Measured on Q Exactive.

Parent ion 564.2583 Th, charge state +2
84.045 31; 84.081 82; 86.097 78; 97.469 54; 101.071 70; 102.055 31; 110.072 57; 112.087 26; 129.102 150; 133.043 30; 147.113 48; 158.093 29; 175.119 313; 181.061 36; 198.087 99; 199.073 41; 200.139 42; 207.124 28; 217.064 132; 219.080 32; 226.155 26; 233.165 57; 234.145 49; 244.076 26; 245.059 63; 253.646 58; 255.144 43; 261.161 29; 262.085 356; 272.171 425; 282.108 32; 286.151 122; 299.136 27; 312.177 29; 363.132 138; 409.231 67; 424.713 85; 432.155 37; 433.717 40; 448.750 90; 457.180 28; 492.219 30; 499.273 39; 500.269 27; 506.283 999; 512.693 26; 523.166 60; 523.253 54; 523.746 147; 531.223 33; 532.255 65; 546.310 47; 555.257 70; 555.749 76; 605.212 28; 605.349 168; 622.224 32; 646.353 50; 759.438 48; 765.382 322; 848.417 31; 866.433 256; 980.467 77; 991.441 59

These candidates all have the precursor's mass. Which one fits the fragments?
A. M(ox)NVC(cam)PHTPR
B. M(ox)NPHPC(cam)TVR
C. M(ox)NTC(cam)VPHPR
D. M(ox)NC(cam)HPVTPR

Answer: C, M(ox)NTC(cam)VPHPR.

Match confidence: confident, 99%
Fragment matches: 175.119: y1 | 272.171: y2 | 409.231: y3 | 506.283: y4 | 253.646: y4++ | 605.349: y5 | 765.382: y6 | 866.433: y7 | 433.717: y7++ | 980.467: y8 | 262.085: b2 | 363.132: b3 | 523.166: b4 | 622.224: b5 | 158.093: y1-NH3 | 255.144: y2-NH3 | 848.417: y7-H2O | 424.713: y7-H2O++ | 198.087: b2-CH4SO | 244.076: b2-H2O | 245.059: b2-NH3 | 299.136: b3-CH4SO | 605.212: b5-NH3 | 532.255: parent-CH4SO++ | 555.257: parent-H2O++ | 555.749: parent-NH3++ | 110.072: imm. H | 112.087: imm. R-NH3 | 133.043: imm. C(cam)